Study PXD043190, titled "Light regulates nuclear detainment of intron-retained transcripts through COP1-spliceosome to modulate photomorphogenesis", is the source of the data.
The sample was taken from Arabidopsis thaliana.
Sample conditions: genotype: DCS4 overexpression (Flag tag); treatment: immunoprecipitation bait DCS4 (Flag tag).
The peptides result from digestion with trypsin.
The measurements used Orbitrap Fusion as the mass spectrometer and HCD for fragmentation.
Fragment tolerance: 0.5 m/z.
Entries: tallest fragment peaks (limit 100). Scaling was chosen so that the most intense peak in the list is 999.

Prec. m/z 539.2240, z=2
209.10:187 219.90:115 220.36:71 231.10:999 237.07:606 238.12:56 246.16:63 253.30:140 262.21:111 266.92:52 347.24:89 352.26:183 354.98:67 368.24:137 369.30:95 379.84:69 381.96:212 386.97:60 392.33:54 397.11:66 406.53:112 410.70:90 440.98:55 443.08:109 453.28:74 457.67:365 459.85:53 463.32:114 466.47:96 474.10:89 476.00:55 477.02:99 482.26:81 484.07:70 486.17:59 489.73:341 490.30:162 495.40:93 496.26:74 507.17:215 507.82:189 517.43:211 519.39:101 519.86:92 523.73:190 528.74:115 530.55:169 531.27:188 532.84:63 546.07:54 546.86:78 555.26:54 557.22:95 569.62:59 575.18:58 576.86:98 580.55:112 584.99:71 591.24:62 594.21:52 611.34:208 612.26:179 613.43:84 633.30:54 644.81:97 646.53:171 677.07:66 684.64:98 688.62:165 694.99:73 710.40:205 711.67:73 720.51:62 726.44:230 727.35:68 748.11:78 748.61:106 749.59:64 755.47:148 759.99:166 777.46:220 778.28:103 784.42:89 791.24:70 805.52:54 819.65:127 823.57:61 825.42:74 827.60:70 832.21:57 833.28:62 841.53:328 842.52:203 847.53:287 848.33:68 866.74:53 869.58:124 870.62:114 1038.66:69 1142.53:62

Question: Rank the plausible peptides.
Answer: VHDNPM(ox)HPD, secure

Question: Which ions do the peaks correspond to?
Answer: 209.10 -> a2; 231.10 -> y2; 237.07 -> b2; 352.26 -> b3; 368.24 -> y3; 466.47 -> b4; 489.73 -> y8++; 530.55 -> prec-H2O++; 710.40 -> b6; 726.44 -> y6; 727.35 -> y6 isotope; 841.53 -> y7; 842.52 -> y7 isotope; 847.53 -> b7; 848.33 -> b7 isotope